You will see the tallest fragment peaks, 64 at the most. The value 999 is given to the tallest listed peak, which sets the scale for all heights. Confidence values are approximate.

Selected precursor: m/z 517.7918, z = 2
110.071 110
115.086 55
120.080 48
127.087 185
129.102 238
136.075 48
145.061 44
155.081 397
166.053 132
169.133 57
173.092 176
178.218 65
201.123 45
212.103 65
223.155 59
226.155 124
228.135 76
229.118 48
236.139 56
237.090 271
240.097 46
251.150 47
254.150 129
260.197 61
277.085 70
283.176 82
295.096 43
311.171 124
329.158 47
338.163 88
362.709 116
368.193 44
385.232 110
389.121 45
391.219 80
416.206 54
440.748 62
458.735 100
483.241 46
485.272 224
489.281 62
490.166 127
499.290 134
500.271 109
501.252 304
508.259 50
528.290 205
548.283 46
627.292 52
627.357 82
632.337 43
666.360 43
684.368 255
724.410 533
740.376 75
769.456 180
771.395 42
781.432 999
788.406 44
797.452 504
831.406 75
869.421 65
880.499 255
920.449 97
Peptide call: GPVGPVGARGPA
Assignment confidence: fairly high
Other possibilities: GPVGPAGAVGPR - very low
Mods: none; Molecular formula: C45H75N15O13; Theoretical neutral mass: 1033.5669 Da; Precursor error: +2.1 ppm; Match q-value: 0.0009; Organism: Homo sapiens; Order taken from the database: G7-A12
Fragment matches (first sequence): y6 = 528.290, y7 +V = 627.357, y8 +P = 724.410, y8 2+ = 362.709, y9 +G = 781.432, y9 2+ = 391.219, y10 +V = 880.499, y11 2+ +P = 489.281, b2 +GP = 155.081, b3 +V = 254.150, b4 +G = 311.171, b3-H2O = 236.139, a2 = 127.087, a3 = 226.155, a4 = 283.176, internal VGA = 228.135

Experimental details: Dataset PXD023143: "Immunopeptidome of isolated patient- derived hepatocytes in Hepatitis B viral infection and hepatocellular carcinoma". The sample comes from Homo sapiens. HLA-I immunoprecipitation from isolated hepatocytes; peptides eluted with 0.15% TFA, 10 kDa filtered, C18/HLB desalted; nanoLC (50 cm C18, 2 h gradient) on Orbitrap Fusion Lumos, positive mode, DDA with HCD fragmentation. Conditions of this sample: extract: HLA-I bound peptides (immunoprecipitation). Take into account that no protease digestion was applied to these peptides. Fragment spectra were generated by HCD and measured on Orbitrap Fusion Lumos.